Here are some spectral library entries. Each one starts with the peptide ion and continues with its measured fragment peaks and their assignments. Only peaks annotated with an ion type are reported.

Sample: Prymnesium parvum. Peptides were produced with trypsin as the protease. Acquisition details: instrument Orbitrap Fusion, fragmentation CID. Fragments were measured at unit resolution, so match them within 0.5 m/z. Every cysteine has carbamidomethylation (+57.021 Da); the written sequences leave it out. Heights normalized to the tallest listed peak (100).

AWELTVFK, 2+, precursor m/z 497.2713
1) 147.13:3 (y1+)
2) 159.13:4 (imm W)
3) 230.13:20 (a2+)
4) 258.10:71 (b2+)
5) 294.22:13 (y2+)
6) 387.17:16 (b3+)
7) 388.13:2 (b3+ iso1)
8) 393.27:5 (y3+)
9) 461.87:6 (y7++)
10) 488.27:10 (prec-H2O++)
11) 589.38:4 (y5-H2O+)
12) 607.42:29 (y5+)
13) 608.38:10 (y5+ iso1)
14) 700.39:3 (b6+)
15) 736.50:100 (y6+)
16) 737.48:43 (y6+ iso1)
17) 847.45:3 (b7+)
Probability: 0.99